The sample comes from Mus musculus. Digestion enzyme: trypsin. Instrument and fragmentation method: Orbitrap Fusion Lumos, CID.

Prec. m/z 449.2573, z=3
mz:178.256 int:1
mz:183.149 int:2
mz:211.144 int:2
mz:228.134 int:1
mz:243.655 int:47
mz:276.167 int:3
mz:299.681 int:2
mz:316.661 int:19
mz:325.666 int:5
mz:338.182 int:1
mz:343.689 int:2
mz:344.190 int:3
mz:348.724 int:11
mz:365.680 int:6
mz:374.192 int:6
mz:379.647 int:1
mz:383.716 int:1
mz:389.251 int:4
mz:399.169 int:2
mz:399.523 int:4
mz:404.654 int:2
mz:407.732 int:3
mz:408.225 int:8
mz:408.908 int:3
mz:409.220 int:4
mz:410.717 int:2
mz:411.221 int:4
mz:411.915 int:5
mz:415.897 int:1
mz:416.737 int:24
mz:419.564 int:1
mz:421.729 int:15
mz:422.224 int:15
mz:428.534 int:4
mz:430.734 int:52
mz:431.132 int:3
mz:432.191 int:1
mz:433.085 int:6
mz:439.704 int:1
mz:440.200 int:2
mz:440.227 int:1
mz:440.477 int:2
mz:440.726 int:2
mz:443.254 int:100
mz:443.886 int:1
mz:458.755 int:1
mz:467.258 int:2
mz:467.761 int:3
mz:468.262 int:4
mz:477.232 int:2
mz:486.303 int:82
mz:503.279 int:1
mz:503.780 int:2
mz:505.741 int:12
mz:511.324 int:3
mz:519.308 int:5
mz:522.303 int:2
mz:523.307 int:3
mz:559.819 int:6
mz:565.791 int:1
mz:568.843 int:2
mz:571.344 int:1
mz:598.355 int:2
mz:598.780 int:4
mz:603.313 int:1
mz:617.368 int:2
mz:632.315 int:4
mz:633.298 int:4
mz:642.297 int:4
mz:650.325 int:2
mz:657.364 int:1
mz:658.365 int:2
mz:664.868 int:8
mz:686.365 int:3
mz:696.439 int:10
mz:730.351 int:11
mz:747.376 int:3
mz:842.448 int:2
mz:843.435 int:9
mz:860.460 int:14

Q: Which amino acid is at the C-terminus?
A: Residue: arginine (R).

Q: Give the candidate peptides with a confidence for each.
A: QVLHGDPLPLTR
Confidence: secure

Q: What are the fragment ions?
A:
183.149	int(PL-CO)
211.144	int(PL)
228.134	b2
243.655	y4++
276.167	y2
316.661	b6-H2O++
325.666	b6++
348.724	y6++
365.680	b7-NH3++
374.192	b7++
389.251	y3
421.729	b8-H2O++
422.224	b8-NH3++
430.734	b8++
443.254	precursor-H2O+++
486.303	y4
503.279	y9++
503.780	y9++ M+1
559.819	y10++
632.315	b6-H2O
633.298	b6-NH3
650.325	b6
696.439	y6
730.351	b7-NH3
747.376	b7
842.448	b8-H2O
843.435	b8-NH3
860.460	b8

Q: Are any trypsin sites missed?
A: No missed cleavages.